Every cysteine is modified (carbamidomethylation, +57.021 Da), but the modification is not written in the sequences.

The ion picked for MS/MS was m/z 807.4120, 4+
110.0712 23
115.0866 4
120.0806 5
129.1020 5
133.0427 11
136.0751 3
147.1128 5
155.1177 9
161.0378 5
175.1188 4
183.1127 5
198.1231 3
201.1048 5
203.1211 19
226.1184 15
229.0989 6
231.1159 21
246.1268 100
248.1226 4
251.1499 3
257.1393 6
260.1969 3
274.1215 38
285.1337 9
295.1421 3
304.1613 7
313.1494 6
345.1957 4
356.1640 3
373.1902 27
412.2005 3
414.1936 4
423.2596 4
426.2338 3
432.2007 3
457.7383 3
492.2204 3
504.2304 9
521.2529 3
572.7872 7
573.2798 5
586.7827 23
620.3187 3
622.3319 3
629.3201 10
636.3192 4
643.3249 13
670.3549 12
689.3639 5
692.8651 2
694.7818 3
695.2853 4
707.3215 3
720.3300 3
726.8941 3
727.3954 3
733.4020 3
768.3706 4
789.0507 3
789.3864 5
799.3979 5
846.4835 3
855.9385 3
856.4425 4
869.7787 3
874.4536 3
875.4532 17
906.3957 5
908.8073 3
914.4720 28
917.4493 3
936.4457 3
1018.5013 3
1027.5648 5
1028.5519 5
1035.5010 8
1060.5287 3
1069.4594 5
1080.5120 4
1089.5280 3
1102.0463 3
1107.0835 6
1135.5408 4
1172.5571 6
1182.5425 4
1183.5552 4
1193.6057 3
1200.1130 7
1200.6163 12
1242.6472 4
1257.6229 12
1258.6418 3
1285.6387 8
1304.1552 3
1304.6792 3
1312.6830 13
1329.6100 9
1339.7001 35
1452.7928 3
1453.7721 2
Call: CIVMVPQWGTHQTVHLPSQLPQHEYLK, very high
PTMs: only the fixed ones
Elemental formula: C146H224N40O39S2
Precursor mass error: -0.8 ppm
Matched intensity: 62%
Cleavages seen: 16 of 26
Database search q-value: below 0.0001
Measured neutral mass: 3225.619 Da
Order taken from the database: C1-I2, P6-Q7, G9-T10, H11-H15, S18-Q19, P21-Q22, H23-E24
Fragment annotation: 147.1128 [y(1)], 260.1969 [y(2)], 423.2596 [y(3)], 689.3639 [y(5)], 914.4720 [y(7)], 457.7383 [y(7)^2+], 1027.5648 [y(8)], 1242.6472 [y(10)], 1339.7001 [y(11)], 670.3549 [y(11)^2+], 1452.7928 [y(12)], 726.8941 [y(12)^2+], 1107.0835 [y(19)^2+], 1200.1130 [y(20)^2+], 1312.6830 [y(22)^2+], 875.4532 [y(22)^3+], 274.1215 [b(2)], 373.1902 [b(3)], 504.2304 [b(4)], 1172.5571 [b(10)], 129.1020 [y(1)-H2O], 1304.1552 [y(22)-NH3^2+], 133.0427 [a(1)], 246.1268 [a(2)], 345.1957 [a(3)], 198.1231 [PQ-CO internal], 203.1211 [VM-CO internal], 226.1184 [PQ internal], 231.1159 [VM internal], 251.1499 [HL internal], 295.1421 [PSQ-H2O internal], 313.1494 [PSQ internal], 412.2005 [PQW internal], 426.2338 [LPSQ internal], 492.2204 [PQHE internal], 707.3215 [PQWGTH internal], 768.3706 [PQHEYL internal], 110.0712 [immonium H], 136.0751 [immonium Y], 727.3954 [y(12)^2+ M+1], 1200.6163 [y(20)^2+ M+1]

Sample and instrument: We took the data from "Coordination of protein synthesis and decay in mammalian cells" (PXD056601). The sample comes from Mus musculus. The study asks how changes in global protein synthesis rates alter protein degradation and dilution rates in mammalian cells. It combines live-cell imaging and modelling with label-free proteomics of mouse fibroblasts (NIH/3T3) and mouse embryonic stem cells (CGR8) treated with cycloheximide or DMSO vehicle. Protease for the digest: trypsin. MS2 spectra: HCD, acquired on Orbitrap Exploris 480.